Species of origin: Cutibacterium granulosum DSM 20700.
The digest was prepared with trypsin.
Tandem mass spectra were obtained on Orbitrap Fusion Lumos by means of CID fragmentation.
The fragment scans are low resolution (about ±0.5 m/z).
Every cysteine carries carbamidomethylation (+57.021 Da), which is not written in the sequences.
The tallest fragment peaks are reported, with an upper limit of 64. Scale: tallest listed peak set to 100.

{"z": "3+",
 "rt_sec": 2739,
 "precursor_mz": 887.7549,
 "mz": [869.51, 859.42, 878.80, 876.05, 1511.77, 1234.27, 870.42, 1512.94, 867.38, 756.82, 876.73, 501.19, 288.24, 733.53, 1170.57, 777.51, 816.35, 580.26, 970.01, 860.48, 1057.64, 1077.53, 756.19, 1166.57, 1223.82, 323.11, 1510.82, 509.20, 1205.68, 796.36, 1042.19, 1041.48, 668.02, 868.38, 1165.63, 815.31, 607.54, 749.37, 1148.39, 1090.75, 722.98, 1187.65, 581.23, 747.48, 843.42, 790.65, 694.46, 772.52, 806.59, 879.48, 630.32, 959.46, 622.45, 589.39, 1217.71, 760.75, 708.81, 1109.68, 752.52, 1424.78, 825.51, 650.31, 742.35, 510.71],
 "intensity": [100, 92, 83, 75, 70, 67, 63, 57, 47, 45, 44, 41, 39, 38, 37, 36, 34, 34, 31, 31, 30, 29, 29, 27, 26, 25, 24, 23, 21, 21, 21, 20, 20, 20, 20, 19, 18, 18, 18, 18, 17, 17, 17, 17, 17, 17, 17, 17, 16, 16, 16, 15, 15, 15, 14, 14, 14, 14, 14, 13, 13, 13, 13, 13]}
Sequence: GHGAWAGGPCVDEGSPIHVSTVSDLR (99%)
Theoretical neutral mass: 2660.2401 Da
Precursor error: +1.0 ppm
Matched intensity: 25%
Backbone bonds with an ion: 12 of 25
Residues whose order the peaks leave open: G1-H2, G3-A4, P9-V11, E13-S15, P16-H18, S20-T21, V22-D24, L25-R26
Marked peaks: 288.24 is y2, 589.39 is y5, 777.51 is y7, 876.73 is y8, 1223.82 is y11, 749.37 is y14(2+), 806.59 is y15(2+), 1041.48 is y20(2+), 1234.27 is y24(2+), 323.11 is b4, 509.20 is b5, 580.26 is b6, 694.46 is b8, 1165.63 is b12, 1187.65 is b24(2+), 1109.68 is y10-NH3, 1205.68 is y23(2+) or y11-H2O, 581.23 is b6+i